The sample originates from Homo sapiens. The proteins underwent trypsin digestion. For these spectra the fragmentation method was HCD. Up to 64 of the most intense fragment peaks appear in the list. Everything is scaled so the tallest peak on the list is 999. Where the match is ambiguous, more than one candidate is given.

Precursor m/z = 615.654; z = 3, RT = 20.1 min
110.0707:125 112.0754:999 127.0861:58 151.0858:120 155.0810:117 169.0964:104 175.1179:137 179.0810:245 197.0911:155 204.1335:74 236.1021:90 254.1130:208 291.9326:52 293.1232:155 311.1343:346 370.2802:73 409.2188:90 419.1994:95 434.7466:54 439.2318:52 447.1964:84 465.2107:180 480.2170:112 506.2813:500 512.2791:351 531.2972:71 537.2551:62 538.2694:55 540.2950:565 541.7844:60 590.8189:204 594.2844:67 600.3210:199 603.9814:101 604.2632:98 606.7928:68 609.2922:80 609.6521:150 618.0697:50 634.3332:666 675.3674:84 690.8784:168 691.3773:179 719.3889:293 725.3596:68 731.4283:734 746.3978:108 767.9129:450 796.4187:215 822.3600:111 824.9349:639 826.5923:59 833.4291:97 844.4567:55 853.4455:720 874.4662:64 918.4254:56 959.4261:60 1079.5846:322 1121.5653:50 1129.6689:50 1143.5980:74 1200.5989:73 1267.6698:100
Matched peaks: 175.1179 [y1]; 506.2813 [y4]; 731.4283 [y6]; 434.7466 [y7++]; 1079.5846 [y10]; 540.2950 [y10++]; 590.8189 [y11++]; 1267.6698 [y12]; 634.3332 [y12++]; 690.8784 [y13++]; 719.3889 [y14++]; 767.9129 [y15++]; 796.4187 [y16++]; 824.9349 [y17++]; 853.4455 [y18++]; 197.0911 [b2]; 254.1130 [b3]; 311.1343 [b4]; 465.2107 [b6]; 179.0810 [b2-H2O]; 236.1021 [b3-H2O]; 293.1232 [b4-H2O]; 447.1964 [b6-H2O]; 112.0754 [a1]; 169.0964 [a2]; 609.6521 [p-H2O+++]; 127.0861 [internal-GP-CO]; 155.0810 [internal-GP]; 110.0707 [H immonium]; 691.3773 [y13++ isotope]
Suggested sequence: (ac)-PGGGPGLSTPGGHPKPPHR
Conf.: 99%
Calculated monoisotopic mass: 1843.9442 Da | Matched intensity: 75% | Bond coverage: 13 of 18 | Protein: Splicing factor, proline- and glutamine-rich (SFPQ, P23246) | Location: 218-236 | Protein's organism: Homo sapiens | Observed mass: 1843.940 Da | Order not shown by the fragments: P10-G12, P14-K15, P16-H18